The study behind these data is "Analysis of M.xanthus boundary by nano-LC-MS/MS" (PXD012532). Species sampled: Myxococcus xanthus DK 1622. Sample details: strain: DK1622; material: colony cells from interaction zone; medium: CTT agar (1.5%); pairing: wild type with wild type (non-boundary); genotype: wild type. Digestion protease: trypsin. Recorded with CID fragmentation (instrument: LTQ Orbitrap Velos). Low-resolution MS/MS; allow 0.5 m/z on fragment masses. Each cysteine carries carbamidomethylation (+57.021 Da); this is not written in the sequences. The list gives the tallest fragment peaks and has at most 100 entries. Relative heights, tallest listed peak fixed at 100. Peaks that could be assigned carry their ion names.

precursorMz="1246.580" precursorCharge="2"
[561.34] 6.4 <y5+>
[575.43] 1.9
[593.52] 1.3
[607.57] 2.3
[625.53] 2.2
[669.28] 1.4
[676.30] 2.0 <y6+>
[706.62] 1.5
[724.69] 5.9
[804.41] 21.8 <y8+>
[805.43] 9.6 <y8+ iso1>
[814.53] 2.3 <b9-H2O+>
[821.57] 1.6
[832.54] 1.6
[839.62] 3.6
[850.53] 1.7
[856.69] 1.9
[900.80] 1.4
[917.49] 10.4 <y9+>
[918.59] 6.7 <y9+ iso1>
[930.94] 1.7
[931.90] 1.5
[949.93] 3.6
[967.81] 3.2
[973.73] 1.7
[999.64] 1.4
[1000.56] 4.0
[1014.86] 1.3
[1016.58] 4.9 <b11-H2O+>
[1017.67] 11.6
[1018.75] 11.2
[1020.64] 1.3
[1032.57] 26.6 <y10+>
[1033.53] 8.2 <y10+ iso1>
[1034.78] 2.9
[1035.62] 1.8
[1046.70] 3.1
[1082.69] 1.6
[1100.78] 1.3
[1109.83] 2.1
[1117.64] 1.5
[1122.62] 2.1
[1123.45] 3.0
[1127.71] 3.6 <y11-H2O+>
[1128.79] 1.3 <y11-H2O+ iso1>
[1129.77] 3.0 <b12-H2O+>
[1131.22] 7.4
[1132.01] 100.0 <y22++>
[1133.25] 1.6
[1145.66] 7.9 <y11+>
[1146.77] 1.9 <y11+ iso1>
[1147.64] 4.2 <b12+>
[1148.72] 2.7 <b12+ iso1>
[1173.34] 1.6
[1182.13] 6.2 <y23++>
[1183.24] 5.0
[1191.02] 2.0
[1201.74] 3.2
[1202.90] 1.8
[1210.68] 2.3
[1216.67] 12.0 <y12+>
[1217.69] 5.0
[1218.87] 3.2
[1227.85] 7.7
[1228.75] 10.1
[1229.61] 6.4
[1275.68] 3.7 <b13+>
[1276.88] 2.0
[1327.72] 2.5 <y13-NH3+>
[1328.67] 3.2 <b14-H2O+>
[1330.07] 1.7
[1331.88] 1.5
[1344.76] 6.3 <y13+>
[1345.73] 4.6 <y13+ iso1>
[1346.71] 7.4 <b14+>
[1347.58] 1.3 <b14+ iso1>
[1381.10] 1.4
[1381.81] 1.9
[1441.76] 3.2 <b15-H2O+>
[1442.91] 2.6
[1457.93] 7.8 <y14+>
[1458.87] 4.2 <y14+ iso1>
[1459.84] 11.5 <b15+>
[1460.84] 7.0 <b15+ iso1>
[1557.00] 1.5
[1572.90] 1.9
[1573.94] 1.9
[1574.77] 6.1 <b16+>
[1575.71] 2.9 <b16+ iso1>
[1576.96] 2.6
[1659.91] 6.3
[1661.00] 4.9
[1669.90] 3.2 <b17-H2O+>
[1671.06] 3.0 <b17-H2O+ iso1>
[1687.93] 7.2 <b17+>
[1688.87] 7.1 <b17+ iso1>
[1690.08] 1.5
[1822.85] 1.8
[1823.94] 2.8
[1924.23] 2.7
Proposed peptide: GATPPGSTYSDLQAIDIGADAEEGR with an M+1 precursor, 90%
Modifications: none; Molecular formula: C104H163N29O42; Matched intensity: 64%; From protein: Cytochrome c oxidase, subunit IV (MXAN_6089, Q1CZE9); Position in protein: 107-131